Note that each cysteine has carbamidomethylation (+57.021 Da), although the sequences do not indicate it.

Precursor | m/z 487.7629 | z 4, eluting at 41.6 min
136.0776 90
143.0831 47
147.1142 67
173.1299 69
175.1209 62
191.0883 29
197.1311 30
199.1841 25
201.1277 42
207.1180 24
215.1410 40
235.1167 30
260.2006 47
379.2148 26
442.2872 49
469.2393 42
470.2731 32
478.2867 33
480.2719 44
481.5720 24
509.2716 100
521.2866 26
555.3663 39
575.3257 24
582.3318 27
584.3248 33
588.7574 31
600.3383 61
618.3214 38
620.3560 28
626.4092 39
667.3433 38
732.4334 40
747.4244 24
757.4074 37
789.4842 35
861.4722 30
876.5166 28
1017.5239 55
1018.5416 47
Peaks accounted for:
  147.11 y1 +K
  260.20 y2 +L
  521.29 y4 +CT
  620.36 y5 +V
  757.41 y6 +H
  379.21 y6^2
  1017.52 y8 +PY
  509.27 y8^2
  600.34 b5
  469.24 b4-H2O
  582.33 b5-H2O
  136.08 imm Y
Peptide call: KEQTLISMPYHVCTLK
Probability correct: 90%
Modified residues: only the fixed ones
Molecular formula: C86H142N22O25S2
Calculated monoisotopic mass: 1946.9958 Da
Precursor error: +13.7 ppm
Intensity explained: 37%
Bonds covered: 7 of 15
Species: Homo sapiens

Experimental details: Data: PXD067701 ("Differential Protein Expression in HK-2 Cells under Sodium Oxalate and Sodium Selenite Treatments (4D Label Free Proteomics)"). The sample comes from Homo sapiens. The sample: strain: HK-2; material: cells. Proteolysis was carried out with trypsin. How were the spectra acquired? On Q Exactive, using HCD.